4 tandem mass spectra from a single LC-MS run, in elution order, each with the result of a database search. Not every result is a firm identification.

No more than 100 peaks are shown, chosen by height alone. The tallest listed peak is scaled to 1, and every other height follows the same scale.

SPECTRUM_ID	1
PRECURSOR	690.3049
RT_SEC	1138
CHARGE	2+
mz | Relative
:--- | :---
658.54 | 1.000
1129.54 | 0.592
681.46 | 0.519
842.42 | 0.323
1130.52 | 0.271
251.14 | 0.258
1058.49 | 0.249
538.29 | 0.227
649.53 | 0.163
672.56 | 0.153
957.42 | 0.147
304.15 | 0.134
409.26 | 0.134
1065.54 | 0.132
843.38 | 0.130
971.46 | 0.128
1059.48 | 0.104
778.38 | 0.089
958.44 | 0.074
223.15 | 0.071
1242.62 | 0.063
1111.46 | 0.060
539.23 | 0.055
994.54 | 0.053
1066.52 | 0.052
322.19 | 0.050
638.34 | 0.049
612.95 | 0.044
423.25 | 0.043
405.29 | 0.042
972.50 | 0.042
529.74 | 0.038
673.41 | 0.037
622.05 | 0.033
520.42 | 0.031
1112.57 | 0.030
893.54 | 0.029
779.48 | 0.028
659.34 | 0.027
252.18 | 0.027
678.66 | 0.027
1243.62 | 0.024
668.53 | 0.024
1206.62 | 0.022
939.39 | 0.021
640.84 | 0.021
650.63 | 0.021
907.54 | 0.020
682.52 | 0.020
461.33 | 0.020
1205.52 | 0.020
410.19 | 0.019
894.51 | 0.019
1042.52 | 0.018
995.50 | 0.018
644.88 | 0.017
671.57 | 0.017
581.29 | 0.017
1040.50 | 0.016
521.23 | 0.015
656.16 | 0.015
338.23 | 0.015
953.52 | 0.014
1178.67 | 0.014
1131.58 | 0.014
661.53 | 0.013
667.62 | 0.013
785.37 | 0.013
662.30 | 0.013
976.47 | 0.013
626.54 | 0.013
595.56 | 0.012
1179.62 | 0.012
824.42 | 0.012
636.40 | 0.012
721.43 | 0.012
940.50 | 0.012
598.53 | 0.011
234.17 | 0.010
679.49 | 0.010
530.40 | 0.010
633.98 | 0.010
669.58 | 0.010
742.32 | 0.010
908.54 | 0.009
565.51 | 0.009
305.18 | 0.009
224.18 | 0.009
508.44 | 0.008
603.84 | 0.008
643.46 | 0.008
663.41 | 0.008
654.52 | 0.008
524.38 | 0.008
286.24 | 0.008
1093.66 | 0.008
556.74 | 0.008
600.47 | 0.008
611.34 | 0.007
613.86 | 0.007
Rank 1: HLATN(deam)GM(ox)GGDAYR (high)
Labelled peaks:
223.15 → a2
251.14 → b2
304.15 → b3-H2O
322.19 → b3
405.29 → b4-H2O
409.26 → y3
410.19 → y3 isotope
423.25 → b4
520.42 → b5-H2O
529.74 → y10++
538.29 → b5
539.23 → b5 isotope
622.05 → y12++
638.34 → y6
681.46 → precursor-H2O++
842.42 → y8
843.38 → y8 isotope
939.39 → y9-H2O
940.50 → y9-H2O isotope
957.42 → y9
958.44 → y9 isotope
971.46 → b10
972.50 → b10 isotope
1058.49 → y10
1059.48 → y10 isotope
1111.46 → y11-H2O
1129.54 → y11
1130.52 → y11 isotope
1242.62 → y12
1243.62 → y12 isotope

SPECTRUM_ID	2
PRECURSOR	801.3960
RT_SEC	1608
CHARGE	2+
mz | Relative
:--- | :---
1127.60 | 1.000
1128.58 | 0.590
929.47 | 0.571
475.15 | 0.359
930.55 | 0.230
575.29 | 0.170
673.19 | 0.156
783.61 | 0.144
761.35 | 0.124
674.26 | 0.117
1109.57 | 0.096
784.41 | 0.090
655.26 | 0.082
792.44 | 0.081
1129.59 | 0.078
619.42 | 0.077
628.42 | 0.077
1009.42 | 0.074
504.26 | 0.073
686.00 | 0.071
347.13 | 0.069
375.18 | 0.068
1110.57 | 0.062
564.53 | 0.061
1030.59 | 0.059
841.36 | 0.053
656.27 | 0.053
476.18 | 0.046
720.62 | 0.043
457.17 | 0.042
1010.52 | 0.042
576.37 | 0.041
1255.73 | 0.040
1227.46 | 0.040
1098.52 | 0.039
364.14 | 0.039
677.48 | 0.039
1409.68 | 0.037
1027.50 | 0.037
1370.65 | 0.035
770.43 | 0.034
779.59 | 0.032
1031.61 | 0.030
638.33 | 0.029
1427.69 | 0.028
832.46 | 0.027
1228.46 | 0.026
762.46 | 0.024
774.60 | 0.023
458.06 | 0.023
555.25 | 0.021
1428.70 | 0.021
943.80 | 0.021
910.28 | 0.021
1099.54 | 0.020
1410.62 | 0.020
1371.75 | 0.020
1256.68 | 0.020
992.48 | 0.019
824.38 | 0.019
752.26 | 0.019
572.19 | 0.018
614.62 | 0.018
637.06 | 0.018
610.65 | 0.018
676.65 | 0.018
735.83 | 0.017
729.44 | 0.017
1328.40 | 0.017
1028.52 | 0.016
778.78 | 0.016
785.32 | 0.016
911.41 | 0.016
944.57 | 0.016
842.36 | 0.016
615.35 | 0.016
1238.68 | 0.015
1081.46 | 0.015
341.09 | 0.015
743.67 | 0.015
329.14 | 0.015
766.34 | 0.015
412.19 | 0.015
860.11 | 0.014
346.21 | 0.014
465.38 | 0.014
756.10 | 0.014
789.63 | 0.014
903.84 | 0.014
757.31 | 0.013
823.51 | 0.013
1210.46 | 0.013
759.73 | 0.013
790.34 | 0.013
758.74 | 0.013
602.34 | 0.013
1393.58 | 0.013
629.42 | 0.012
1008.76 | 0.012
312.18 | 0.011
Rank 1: (cam)-SSDQPTPASVAETVR (fairly high)
Labelled peaks:
347.13 → b3
375.18 → y3
457.17 → b4-H2O
475.15 → b4
476.18 → b4 isotope
504.26 → y4
575.29 → y5
576.37 → y5 isotope
628.42 → y12++
655.26 → b6-H2O
673.19 → b6
686.00 → y13++
761.35 → y7
762.46 → y7 isotope
770.43 → b7
792.44 → precursor-H2O++
832.46 → y8
841.36 → b8
842.36 → b8 isotope
910.28 → b9-H2O
929.47 → y9
930.55 → y9 isotope
1009.42 → b10-H2O
1027.50 → b10
1028.52 → b10 isotope
1030.59 → y10
1031.61 → y10 isotope
1098.52 → b11
1099.54 → b11 isotope
1109.57 → y11-H2O
1127.60 → y11
1128.58 → y11 isotope
1227.46 → b12
1228.46 → b12 isotope
1255.73 → y12
1256.68 → y12 isotope
1370.65 → y13
1371.75 → y13 isotope
1409.68 → b14-H2O
1427.69 → b14
1428.70 → b14 isotope

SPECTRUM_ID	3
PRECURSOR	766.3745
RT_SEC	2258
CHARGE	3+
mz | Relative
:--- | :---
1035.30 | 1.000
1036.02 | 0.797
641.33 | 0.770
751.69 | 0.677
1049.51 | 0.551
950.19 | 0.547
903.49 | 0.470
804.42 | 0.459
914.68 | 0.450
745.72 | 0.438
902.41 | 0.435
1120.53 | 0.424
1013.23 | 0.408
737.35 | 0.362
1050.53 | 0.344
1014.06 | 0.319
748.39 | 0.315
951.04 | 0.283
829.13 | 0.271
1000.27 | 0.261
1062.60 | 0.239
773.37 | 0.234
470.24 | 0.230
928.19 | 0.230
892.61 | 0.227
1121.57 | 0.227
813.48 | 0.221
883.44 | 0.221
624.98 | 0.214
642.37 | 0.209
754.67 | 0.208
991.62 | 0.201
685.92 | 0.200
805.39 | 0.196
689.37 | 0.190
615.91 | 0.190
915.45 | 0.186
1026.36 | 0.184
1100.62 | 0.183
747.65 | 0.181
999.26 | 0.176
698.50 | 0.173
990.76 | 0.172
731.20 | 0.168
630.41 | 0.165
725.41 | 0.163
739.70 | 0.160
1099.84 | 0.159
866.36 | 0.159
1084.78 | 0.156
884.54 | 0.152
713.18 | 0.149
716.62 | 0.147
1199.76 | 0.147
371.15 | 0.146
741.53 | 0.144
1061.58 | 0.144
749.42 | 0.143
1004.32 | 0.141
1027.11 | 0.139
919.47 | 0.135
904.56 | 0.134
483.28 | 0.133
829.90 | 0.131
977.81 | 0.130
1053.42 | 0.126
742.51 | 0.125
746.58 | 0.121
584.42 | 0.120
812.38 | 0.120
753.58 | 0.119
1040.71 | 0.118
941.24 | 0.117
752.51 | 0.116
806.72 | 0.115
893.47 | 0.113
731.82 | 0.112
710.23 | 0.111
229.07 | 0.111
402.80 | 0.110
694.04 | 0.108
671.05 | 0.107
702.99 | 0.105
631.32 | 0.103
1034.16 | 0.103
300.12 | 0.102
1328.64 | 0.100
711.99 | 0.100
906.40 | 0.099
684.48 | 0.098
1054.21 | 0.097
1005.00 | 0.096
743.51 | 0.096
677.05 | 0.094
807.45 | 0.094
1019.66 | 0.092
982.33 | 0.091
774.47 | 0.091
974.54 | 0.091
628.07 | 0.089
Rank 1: no peptide assigned

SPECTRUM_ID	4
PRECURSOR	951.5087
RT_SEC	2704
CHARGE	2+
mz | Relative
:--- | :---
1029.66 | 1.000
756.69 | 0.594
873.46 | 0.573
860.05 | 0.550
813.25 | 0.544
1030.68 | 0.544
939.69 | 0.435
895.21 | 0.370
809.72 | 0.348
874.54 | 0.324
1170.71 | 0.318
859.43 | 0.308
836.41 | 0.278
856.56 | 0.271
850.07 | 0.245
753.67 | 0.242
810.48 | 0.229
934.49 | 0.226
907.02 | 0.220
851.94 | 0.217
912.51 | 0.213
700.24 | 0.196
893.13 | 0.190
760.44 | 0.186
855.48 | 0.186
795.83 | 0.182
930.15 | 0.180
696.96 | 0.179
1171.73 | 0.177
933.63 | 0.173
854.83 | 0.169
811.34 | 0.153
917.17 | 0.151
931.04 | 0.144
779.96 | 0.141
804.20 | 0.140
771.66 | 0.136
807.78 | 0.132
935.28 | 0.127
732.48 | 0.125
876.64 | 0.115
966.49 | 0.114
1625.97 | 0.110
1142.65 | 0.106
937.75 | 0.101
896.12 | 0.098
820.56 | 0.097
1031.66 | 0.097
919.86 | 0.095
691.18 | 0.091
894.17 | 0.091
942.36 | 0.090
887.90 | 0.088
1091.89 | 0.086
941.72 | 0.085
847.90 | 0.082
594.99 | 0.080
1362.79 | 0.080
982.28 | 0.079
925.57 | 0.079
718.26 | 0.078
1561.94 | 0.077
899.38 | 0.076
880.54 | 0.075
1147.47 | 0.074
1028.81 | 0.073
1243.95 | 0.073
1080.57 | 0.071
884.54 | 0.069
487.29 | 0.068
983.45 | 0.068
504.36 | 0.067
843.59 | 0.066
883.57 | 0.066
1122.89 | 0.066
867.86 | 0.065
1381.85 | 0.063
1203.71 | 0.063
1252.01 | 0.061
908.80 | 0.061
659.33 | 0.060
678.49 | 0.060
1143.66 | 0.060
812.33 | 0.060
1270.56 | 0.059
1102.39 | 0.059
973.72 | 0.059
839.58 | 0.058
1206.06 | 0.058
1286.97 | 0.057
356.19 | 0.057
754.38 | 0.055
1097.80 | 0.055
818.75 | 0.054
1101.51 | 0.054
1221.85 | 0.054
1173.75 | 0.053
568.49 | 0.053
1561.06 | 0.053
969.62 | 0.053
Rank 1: IVEGPYTLPSLDLLISGD (fairly high)
Labelled peaks:
504.36 → y5
659.33 → b6
732.48 → y7 or a7
760.44 → b7
855.48 → b8-H2O
873.46 → b8
874.54 → b8 isotope
942.36 → precursor-H2O++
1029.66 → y10
1030.68 → y10 isotope
1142.65 → y11
1143.66 → y11 isotope
1170.71 → b11
1171.73 → b11 isotope
1561.06 → y15

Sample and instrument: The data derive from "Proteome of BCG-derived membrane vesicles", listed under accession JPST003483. Sample: Mycobacterium tuberculosis variant bovis BCG. Sample details: strain: BCG; material: membrane vesicles; extract: SDS-PAGE in-gel tryptic digest. Enzyme: trypsin. The measurements were made on LTQ Orbitrap Velos Pro. Fragment m/z values are accurate only to about 0.5.